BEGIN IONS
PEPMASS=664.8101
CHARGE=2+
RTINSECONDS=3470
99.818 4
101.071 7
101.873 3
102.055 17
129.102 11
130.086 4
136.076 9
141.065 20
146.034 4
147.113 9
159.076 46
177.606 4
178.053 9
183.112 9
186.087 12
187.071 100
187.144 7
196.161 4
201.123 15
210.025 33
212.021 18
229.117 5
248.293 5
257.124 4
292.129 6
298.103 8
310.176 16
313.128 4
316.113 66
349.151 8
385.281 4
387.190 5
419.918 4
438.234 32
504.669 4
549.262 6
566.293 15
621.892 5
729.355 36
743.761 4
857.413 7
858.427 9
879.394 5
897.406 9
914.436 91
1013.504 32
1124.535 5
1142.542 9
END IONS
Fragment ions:
147.113	y1
310.176	y2
438.234	y4
566.293	y5
729.355	y6
857.413	y7
914.436	y8
1013.504	y9
1142.542	y10
187.071	b2
316.113	b3
129.102	y1-H2O
130.086	y1-NH3
549.262	y5-NH3
897.406	y8-NH3
1124.535	y10-H2O
298.103	b3-H2O
159.076	a2
186.087	internal GQ
201.123	internal EV-CO
229.117	internal EV
257.124	internal QGA
292.129	internal QY
349.151	internal GQY
101.071	Q immonium
102.055	E immonium
136.076	Y immonium
Putative peptide: GEEVGQYQGAYK
Match confidence: secure
Elemental formula: C58H85N15O21
Explained intensity: 78%
Cleavages seen: 9 of 11
Precursor neutral mass: 1327.606 Da
Termini: one end was not made by the enzyme
Residues whose order the peaks leave open: G1-E2, G9-A10

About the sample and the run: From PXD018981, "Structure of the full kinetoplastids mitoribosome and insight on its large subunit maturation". Species in the dataset: Leishmania tarentolae and Trypanosoma cruzi cruzi. Digested with trypsin. Acquisition was done on Q Exactive.